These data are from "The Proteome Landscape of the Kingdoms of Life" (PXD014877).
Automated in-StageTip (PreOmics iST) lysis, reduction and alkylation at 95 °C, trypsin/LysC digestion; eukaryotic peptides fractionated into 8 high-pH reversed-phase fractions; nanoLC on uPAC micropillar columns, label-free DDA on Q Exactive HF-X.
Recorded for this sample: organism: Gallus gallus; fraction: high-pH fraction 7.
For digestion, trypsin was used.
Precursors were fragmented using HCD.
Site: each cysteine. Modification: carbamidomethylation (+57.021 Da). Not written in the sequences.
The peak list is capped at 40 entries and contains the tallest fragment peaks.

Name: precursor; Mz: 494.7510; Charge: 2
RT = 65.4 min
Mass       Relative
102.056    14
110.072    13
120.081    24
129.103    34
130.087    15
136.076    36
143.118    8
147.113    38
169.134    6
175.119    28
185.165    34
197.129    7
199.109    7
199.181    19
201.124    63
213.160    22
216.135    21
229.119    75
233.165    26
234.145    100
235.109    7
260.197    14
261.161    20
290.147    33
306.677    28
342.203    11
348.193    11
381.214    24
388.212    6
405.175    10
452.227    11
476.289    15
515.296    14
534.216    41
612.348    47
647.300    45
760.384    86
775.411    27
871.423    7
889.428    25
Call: VELIEDDR
Chance of being right: 99%
Other possibilities: none in contention
PTMs: none | Molecular formula: C41H69N11O17 | Monoisotopic mass: 987.4873 Da | Precursor error: +0.2 ppm | Share of listed intensity explained: 41% | Cleavages seen: 7 of 7 | Source protein: Ferric chelate reductase 1 (FRRS1, A0A8V0ZZD8) | Taxon: Gallus gallus | Stretches of unproven order: none
Marked peaks:
175.119: y(1)
290.147: y(2)
405.175: y(3)
534.216: y(4)
647.300: y(5)
760.384: y(6)
889.428: y(7)
229.119: b(2)
342.203: b(3)
871.423: y(7)-H2O
201.124: a(2)
102.056: E immonium